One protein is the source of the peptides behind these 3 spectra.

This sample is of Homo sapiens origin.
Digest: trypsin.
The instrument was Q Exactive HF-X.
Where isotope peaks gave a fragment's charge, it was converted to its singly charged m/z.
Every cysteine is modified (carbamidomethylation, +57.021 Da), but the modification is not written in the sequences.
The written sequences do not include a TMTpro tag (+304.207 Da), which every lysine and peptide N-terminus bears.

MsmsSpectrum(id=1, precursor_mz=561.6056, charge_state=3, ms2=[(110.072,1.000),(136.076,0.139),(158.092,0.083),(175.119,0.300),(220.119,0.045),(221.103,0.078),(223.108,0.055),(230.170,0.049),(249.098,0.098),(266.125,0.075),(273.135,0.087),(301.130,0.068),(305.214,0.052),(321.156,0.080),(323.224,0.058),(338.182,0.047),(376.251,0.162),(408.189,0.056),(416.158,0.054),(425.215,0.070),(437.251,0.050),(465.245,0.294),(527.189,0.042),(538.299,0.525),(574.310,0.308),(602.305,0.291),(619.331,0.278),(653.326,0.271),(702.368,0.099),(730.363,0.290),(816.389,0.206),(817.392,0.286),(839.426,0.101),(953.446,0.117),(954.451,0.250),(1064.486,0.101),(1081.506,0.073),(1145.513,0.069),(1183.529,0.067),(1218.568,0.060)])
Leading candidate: CHQHYDLSYR
Probability: 99%
Fragment annotation: y1 = 175.119 | y2 = 338.182 | y3 = 425.215 | y4 = 538.299 | y5 = 653.326 | y6 = 816.389 | y7 = 953.446 | y8 = 1081.506 | y9 = 1218.568 | b1 = 465.245 | b2 = 602.305 | b3 = 730.363 | b6 = 1145.513 | y1-NH3 = 158.092 | y2-NH3 = 321.156 | y3-NH3 = 408.189 | y8-NH3 = 1064.486 | a1 = 437.251 | a2 = 574.310 | a3 = 702.368 | int. HQ = 266.125 | int. HY-CO = 273.135 | int. HY = 301.130 | int. HYD = 416.158 | immonium H = 110.072 | immonium Y = 136.076 | tag ion = 305.214

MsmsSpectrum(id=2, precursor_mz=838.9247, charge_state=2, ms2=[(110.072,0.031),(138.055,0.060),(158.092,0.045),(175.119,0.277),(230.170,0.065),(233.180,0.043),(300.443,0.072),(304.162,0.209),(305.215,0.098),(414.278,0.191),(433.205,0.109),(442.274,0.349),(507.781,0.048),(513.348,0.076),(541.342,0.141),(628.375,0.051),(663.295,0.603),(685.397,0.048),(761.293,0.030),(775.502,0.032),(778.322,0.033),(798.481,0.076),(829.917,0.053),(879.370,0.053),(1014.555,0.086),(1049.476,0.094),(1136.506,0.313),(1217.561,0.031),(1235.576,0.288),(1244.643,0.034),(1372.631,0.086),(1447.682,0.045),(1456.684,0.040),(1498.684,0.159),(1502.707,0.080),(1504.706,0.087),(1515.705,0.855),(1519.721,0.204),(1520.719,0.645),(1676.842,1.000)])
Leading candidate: HVSGITDTEEER
Probability: 99%
Fragment annotation: y1 = 175.119 | y2 = 304.162 | y3 = 433.205 | y5 = 663.295 | y6 = 778.322 | y7 = 879.370 | y9 = 1049.476 | y10 = 1136.506 | y11 = 1235.576 | b1 = 442.274 | b2 = 541.342 | b3 = 628.375 | b4 = 685.397 | b5 = 798.481 | b7 = 1014.555 | b7^2+ = 507.781 | b9 = 1244.643 | y1-NH3 = 158.092 | y6-NH3 = 761.293 | y11-H2O = 1217.561 | a1 = 414.278 | a2 = 513.348 | precursor-H2O^2+ = 829.917 | precursor = 1676.842 | immonium H = 110.072 | tag ion = 305.215

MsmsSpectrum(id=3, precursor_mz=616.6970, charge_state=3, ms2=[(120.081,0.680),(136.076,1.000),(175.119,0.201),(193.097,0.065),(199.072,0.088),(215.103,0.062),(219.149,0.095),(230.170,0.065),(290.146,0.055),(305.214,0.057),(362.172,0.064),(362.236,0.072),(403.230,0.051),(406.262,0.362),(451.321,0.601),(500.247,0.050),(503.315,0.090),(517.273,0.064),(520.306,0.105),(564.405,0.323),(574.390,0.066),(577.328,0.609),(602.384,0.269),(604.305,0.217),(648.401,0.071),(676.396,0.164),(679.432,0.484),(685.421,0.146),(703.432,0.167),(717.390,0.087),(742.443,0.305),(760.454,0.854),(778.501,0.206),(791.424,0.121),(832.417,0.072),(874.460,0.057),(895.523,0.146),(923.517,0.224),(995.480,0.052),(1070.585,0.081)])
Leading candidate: TPVTGYFVDLK
Probability: 99%
Fragment annotation: y1 = 451.321 | y2 = 564.405 | y3 = 679.432 | y4 = 778.501 | b1 = 406.262 | b2 = 503.315 | b3 = 602.384 | b4 = 703.432 | b5 = 760.454 | b6 = 923.517 | b7 = 1070.585 | b4-H2O = 685.421 | b5-H2O = 742.443 | a3 = 574.390 | a6 = 895.523 | int. VD = 215.103 | int. FVD = 362.172 | immonium F = 120.081 | immonium Y = 136.076 | tag ion = 305.214

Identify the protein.
Myomesin-1 (MYOM1, P52179).